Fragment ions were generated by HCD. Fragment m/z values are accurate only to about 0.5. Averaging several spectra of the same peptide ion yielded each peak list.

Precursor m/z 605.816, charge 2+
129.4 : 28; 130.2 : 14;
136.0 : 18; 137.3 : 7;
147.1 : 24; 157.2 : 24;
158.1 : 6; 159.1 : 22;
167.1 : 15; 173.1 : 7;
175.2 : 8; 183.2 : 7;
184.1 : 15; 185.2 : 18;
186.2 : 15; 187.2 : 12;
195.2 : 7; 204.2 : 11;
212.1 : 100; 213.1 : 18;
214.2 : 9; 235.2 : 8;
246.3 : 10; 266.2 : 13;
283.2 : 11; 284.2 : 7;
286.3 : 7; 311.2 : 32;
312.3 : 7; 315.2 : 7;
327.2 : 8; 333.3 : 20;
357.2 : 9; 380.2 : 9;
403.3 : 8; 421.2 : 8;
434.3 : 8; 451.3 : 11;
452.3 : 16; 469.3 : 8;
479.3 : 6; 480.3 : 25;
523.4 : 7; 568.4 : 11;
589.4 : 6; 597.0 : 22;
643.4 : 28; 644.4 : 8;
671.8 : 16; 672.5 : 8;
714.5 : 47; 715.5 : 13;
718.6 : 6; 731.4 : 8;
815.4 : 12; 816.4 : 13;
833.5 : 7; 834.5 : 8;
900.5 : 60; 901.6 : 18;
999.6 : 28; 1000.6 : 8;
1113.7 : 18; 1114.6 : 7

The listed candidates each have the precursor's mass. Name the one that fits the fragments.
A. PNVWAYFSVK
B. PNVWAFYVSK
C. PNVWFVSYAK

Best fit: A
Matches among the b and y ions: 14 for A, 12 for B and 10 for C.

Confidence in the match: 99%
Peak identities:
| m/z | ion |
|---|---|
| 136.0 | imm. Y |
| 147.1 | y1 |
| 159.1 | imm. W |
| 184.1 | a2 |
| 195.2 | b2-NH3 |
| 212.1 | b2 |
| 246.3 | y2 |
| 283.2 | a3 |
| 311.2 | b3 |
| 315.2 | y3-H2O |
| 333.3 | y3 |
| 469.3 | a4 |
| 479.3 | b4-H2O |
| 480.3 | y4 |
| 568.4 | b5 |
| 597.0 | precursor-H2O++ |
| 643.4 | y5 |
| 644.4 | y5 13C |
| 714.5 | y6 |
| 715.5 | y6 13C |
| 731.4 | b6 |
| 900.5 | y7 |
| 901.6 | y7 13C |
| 999.6 | y8 |
| 1000.6 | y8 13C |
| 1113.7 | y9 |
| 1114.6 | y9 13C |